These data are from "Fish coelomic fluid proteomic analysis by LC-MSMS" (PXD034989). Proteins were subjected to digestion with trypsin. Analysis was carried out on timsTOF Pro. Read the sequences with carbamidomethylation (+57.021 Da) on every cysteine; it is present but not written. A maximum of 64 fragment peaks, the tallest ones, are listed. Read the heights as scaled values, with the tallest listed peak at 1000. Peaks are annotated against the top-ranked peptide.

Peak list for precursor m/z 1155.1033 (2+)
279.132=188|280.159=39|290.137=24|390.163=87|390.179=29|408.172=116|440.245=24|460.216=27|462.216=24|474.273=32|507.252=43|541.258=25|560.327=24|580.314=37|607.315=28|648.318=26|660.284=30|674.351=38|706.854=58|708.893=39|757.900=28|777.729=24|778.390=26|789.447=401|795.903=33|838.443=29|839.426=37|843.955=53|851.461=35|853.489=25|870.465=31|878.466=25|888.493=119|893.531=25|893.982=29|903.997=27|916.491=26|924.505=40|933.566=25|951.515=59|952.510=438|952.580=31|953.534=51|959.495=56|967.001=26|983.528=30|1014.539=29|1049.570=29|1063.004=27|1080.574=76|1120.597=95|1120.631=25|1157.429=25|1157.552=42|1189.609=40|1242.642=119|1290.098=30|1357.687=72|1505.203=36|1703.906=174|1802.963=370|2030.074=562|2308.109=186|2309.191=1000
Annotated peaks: 279.132: y2, 390.163: y3-H2O, 408.172: y3, 440.245: b4-H2O, 507.252: y4, 757.900: b14-NH3++, 778.390: y7, 789.447: b7, 843.955: b16-NH3++, 951.515: b18++, 952.510: b8, 1049.570: b9, 1120.597: b10, 1189.609: y11, 1242.642: y12-H2O, 1357.687: y13, 1703.906: b16, 1802.963: b17, 2309.191: parent
Shortlist:
1. SKLEFAIYPAPQVSTAVVEPY, 90%
PTMs: none | Theoretical neutral mass: 2308.1991 Da | Precursor mass error: -3.1 ppm | Cleavages seen: 9 of 20 | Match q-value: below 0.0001